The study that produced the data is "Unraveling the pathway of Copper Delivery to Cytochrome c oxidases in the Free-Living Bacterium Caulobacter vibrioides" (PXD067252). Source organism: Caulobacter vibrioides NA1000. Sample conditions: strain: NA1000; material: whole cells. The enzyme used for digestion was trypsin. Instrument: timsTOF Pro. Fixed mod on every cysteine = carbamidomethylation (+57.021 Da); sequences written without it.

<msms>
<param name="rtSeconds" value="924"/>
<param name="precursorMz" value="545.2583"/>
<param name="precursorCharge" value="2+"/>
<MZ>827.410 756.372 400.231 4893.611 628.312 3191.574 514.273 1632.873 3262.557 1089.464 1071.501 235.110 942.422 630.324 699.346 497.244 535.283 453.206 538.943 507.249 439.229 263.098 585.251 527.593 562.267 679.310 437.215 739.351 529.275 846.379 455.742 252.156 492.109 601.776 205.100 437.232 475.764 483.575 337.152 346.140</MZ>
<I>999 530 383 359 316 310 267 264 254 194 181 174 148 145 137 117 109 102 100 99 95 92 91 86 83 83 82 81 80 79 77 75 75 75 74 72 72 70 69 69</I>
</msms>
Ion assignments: 235.110 a2, 263.098 b2, 400.231 y3, 497.244 y4-NH3, 514.273 y4, 628.312 y5, 699.346 y6, 739.351 y7-NH3, 756.372 y7, 827.410 y8, 942.422 y9
Peptide matches:
1. FDAGANNPQR [near certain]
Mods: none
Formula: C45H68N16O16
Calculated monoisotopic mass: 1088.4999 Da
Matched intensity: 48%
From protein: TonB-dependent receptor (CCNA_02048, A0A0H3C9P0)
Location: 290-299
Species: Caulobacter vibrioides
Precursor neutral mass: 1088.502 Da